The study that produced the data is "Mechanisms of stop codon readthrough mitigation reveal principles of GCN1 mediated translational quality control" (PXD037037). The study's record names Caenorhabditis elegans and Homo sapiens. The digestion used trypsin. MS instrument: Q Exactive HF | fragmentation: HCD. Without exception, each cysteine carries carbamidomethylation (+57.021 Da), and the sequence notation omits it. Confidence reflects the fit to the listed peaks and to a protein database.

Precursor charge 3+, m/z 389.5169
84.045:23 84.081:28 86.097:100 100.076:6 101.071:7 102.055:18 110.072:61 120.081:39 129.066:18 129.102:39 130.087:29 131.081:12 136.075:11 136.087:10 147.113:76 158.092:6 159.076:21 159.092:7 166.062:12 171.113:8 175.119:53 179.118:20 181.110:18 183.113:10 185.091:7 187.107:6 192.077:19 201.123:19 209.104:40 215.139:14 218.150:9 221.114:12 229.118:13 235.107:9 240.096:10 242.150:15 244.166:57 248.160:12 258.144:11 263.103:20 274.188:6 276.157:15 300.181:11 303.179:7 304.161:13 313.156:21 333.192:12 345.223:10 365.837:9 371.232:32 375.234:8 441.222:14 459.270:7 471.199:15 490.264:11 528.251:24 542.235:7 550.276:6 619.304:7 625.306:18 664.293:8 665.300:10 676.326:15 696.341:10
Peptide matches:
- AHFN[+0.9840]APSHER - 98%
PTMs: deamidation on N4
Calculated monoisotopic mass: 1165.5265 Da
Error: +2.1 ppm
Explained intensity: 34%
Source protein: Large ribosomal subunit protein uL24 (rpl-26, Q19869)
Location: 17-26
Species: Caenorhabditis elegans
Residues whose order the peaks leave open: F3-N4
Assigned peaks: [(175.119, "y1 +R"), (304.161, "y2 +E"), (441.222, "y3 +H"), (221.114, "y3++"), (528.251, "y4 +S"), (625.306, "y5 +P"), (313.156, "y5++"), (696.341, "y6 +A"), (365.837, "y9+++ +HFN[+0.9840]"), (209.104, "b2 +AH"), (471.199, "b4 +FN[+0.9840]"), (542.235, "b5 +A"), (158.092, "y1-NH3"), (181.110, "a2"), (84.045, "immonium E-H2O"), (102.055, "immonium E"), (110.072, "immonium H"), (120.081, "immonium F")]